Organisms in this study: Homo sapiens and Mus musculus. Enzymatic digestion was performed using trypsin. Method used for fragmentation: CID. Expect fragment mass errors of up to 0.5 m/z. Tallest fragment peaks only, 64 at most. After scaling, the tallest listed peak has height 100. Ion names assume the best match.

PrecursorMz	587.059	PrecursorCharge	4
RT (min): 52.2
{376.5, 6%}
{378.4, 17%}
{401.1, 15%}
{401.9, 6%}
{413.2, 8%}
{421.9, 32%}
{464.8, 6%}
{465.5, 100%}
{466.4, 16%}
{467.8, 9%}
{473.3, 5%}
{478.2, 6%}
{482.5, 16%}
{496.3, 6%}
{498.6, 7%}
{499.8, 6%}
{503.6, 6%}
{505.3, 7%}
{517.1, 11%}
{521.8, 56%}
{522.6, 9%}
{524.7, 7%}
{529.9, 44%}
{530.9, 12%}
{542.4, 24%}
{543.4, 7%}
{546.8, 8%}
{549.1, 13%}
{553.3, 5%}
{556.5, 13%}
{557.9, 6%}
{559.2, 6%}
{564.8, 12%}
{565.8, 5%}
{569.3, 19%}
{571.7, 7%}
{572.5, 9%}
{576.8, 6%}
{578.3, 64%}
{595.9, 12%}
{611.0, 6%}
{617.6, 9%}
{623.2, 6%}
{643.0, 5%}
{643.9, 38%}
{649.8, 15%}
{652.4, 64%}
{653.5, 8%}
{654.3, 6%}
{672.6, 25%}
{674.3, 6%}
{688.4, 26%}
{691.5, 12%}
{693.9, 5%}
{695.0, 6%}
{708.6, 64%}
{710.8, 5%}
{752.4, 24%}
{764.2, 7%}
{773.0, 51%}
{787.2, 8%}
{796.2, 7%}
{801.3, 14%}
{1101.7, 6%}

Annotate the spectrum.
y1 +K[+229.1629] = 376.5, y4++ +NHQ = 378.4, y5++ +S = 421.9, y6++ +S = 465.5, y8++ +IL = 578.3, y9++ +M = 643.9, y10++ +E = 708.6, y11++ +E = 773.0, y13+++ +GL = 572.5, b3 +[+229.1629]-ATD = 517.1, b5 +NG = 688.4, b6 +L = 801.3, b9++ +EEM = 595.9, b10++ +I = 652.4, b12++ +LS = 752.4

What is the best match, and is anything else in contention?
[+229.1629]-ATDNGLEEMILSSNHQK[+229.1629] (confidence 99%)

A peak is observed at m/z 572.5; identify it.
m/z: 572.5 | Ion: y13+++ | Description: the last 13 residues (GLEEMILSSNHQK), charge 3+

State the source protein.
Zinc finger CCCH-type antiviral protein 1 (Zc3hav1, Q3UPF5, Mus musculus), residues 414 to 430.

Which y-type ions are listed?
y1, y4, y5, y6, y8, y9, y10, y11 and y13.

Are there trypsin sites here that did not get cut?
No.